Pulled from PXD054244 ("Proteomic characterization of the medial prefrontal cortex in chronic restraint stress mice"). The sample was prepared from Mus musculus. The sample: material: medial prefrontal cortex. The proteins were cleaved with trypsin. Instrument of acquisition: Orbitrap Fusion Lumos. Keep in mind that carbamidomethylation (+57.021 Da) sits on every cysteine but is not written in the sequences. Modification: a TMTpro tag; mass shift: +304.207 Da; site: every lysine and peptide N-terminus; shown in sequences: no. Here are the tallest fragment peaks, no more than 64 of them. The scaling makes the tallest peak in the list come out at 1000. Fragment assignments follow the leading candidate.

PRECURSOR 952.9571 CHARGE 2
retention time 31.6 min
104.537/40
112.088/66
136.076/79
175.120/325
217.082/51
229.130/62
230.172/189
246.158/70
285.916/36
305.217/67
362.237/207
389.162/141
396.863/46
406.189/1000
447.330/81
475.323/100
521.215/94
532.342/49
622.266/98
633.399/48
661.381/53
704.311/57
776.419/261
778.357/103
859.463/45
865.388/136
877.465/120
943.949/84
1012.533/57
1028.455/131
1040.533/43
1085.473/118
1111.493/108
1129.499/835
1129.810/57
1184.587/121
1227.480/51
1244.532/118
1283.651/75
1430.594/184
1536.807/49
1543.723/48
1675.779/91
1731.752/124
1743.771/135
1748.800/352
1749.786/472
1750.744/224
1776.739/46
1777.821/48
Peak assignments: 112.088 = Imm-R-NH3; 136.076 = Imm-Y; 175.120 = y1; 217.082 = DT internal; 229.130 = y2-NH3; 246.158 = y2; 305.217 = intact tag; 362.237 = b1; 389.162 = y3-NH3; 406.189 = y3; 447.330 = a2; 475.323 = b2; 521.215 = y4; 532.342 = b3; 622.266 = y5; 661.381 = b4; 704.311 = y6-NH3; 776.419 = b5; 778.357 = y7; 859.463 = b6-H2O; 865.388 = y8; 877.465 = b6; 943.949 = prec-H2O++; 1012.533 = a7; 1028.455 = y9; 1040.533 = b7; 1111.493 = y10-H2O; 1129.499 = y10; 1184.587 = b9; 1244.532 = y11; 1283.651 = b10; 1430.594 = y13
Best candidate: GLGEDTYSGVTDCAR
Match probability: 99%
Other candidates: n/a
Molecular formula: C72[13C]7H126N20[15N]2O30S; Calculated mass: 1903.8906 Da; Error: +4.7 ppm; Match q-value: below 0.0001; Taxon: Mus musculus; Order taken from the database: none